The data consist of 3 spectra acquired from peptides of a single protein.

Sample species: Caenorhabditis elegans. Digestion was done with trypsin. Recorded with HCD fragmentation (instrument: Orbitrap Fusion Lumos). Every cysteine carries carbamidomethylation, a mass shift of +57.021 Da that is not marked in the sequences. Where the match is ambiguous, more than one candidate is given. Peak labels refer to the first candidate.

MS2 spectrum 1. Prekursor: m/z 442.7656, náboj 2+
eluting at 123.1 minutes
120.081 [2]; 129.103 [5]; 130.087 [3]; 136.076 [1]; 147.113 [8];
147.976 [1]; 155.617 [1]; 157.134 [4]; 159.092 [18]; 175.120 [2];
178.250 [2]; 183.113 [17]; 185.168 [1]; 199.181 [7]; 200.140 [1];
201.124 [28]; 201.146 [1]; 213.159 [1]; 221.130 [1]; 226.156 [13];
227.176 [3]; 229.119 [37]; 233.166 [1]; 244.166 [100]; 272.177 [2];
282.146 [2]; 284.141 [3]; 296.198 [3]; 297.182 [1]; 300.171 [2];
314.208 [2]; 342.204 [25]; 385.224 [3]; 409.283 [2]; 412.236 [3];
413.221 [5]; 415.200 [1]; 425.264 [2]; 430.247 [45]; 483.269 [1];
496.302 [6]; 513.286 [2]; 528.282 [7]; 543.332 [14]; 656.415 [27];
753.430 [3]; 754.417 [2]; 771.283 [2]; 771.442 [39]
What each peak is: y1 at 147.11 | y2 at 244.17 | y3 at 430.25 | y4 at 543.33 | y5 at 656.42 | y6 at 771.44 | b2 at 229.12 | b3 at 342.20 | y1-H2O at 129.10 | y1-NH3 at 130.09 | y2-H2O at 226.16 | y3-H2O at 412.24 | y3-NH3 at 413.22 | y6-H2O at 753.43 | y6-NH3 at 754.42 | a2 at 201.12 | a3 at 314.21 | internal LI-CO at 199.18 | internal LI at 227.18 | internal IW-CO at 272.18 | internal WP at 284.14 | internal IW at 300.17 | internal DLIW at 528.28 | imm(W) at 159.09
Candidate: LDLIWPK, probability 99%

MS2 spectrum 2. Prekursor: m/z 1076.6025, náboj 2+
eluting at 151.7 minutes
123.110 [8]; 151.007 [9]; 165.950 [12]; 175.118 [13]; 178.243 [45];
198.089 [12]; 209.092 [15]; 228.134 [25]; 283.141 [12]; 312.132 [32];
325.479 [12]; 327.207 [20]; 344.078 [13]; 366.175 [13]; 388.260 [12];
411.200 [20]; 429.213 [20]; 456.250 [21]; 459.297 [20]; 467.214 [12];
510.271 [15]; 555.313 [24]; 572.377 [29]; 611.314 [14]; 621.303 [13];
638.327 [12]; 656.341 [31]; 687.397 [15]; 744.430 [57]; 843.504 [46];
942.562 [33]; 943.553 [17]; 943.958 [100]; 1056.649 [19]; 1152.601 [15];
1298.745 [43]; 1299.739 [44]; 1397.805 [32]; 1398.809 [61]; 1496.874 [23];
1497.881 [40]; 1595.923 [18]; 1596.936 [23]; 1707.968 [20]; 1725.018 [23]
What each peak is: y3 at 388.26 | y4 at 459.30 | y5 at 572.38 | y6 at 687.40 | y7 at 744.43 | y8 at 843.50 | y9 at 942.56 | y12 at 1298.75 | y13 at 1397.81 | y14 at 1496.87 | y15 at 1595.92 | b5 at 429.21 | b7 at 656.34 | b4-H2O at 312.13 | b5-H2O at 411.20 | b7-H2O at 638.33 | internal VQV at 327.21 | internal VNEL at 456.25 | y12+i at 1299.74 | y14+i at 1497.88 | y15+i at 1596.94
Candidate: GGQSVQVVVNELVVGDIAQIK, probability 99%

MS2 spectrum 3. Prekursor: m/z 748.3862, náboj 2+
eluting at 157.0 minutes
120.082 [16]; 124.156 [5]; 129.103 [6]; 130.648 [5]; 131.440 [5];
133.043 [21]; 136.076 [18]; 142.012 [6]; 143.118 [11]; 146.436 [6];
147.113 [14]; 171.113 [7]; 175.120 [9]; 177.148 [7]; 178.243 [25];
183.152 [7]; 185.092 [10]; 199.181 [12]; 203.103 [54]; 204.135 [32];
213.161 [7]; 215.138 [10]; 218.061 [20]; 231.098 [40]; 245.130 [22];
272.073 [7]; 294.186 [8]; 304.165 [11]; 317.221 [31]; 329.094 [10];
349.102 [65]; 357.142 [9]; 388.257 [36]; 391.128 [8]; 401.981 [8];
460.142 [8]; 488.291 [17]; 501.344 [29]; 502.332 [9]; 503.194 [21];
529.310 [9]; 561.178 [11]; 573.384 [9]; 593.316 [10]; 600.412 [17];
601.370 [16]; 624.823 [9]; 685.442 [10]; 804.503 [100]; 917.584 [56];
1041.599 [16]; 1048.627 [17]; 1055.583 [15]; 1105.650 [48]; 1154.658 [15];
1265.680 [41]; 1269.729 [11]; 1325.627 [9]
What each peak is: y1 at 147.11 | y2 at 204.14 | y3 at 317.22 | y4 at 388.26 | y5 at 501.34 | y6 at 600.41 | y8 at 804.50 | y9 at 917.58 | y10 at 1048.63 | y11 at 1105.65 | y12 at 1265.68 | b2 at 231.10 | b3 at 391.13 | y1-H2O at 129.10 | b5-H2O at 561.18 | a2 at 203.10 | internal LG-CO at 143.12 | internal LG at 171.11 | internal VL at 213.16 | internal CG at 218.06 | internal GFV at 304.17 | internal CGM at 349.10 | imm(F) at 120.08 | imm(C(cam)) at 133.04
Candidate: TECGMLGFVLALGK, probability 99%

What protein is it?
Calcium-transporting ATPase (mca-3, O76832).

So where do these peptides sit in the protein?
GGQSVQVVVNELVVGDIAQIK (169-189), TECGMLGFVLALGK (502-515), LDLIWPK (723-729).

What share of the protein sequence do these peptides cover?
Together they cover 42 out of 1237 residues (3%).